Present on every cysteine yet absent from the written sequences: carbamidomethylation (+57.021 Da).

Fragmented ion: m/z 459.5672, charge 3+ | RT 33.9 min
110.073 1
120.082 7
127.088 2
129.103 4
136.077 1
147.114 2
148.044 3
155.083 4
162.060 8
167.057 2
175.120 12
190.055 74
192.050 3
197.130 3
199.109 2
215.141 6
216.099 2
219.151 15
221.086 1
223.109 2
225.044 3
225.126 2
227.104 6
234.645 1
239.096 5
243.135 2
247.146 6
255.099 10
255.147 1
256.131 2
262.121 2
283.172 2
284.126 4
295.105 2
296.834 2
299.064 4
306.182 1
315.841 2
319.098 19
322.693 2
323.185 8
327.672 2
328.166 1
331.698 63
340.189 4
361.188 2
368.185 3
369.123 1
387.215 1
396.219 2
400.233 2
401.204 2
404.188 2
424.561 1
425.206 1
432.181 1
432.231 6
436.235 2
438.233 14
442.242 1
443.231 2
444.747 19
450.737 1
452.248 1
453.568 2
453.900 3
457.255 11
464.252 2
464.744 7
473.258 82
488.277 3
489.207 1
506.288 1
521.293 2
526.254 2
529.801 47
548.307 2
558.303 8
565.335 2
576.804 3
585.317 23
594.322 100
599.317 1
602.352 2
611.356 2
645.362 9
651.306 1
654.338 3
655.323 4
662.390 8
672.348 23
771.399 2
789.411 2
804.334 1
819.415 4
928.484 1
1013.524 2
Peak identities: y1 +R = 175.12, y3++ +HR = 234.65, y4 +P = 565.34, y4++ = 283.17, y5 +P = 662.39, y5++ = 331.70, y6++ +E = 396.22, y7++ +P = 444.75, y8++ +G = 473.26, y8+++ = 315.84, y9++ +L = 529.80, y10++ +E = 594.32, b1 +[Acetyl]-M[Oxidation] = 190.06, b2 +E = 319.10, b3 +L = 432.18, b4 +G = 489.21, y4-NH3 = 548.31, y5-NH3 = 645.36, y5-NH3++ = 323.19, y6-H2O++ = 387.22, y7-NH3++ = 436.24, y8-NH3 = 928.48, y8-H2O++ = 464.25, y8-NH3++ = 464.74, y10-H2O++ = 585.32, b2-CH4SO = 255.10, b3-CH4SO = 368.19, b4-CH4SO = 425.21, b6-CH4SO = 651.31, a1 = 162.06, a3 = 404.19, parent-CH4SO+++ = 438.23, int. GP-CO = 127.09, int. GP = 155.08, int. PE-CO = 199.11, int. EL-CO = 215.14, int. EL-H2O = 225.13, int. PE = 227.10, int. EL = 243.14, int. GPE = 284.13, int. PPHR = 488.28, H immonium = 110.07
Possible peptides: {"[Acetyl]-M[Oxidation]ELGPEPPHRR": "firm"}
Mods: acetylation on the N-terminus and oxidation on M1 | Elemental formula: C58H93N19O18S | Matched intensity: 75% | Bonds covered: 9 of 10 | Source protein: M-phase inducer phosphatase 1 (CDC25A, P30304) | Species: Homo sapiens | Measured neutral mass: 1375.680 Da | Residues the ladder does not order: H9-R10

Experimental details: The sample derives from Homo sapiens. Peptides were generated by digestion with trypsin. For these spectra the fragmentation method was HCD.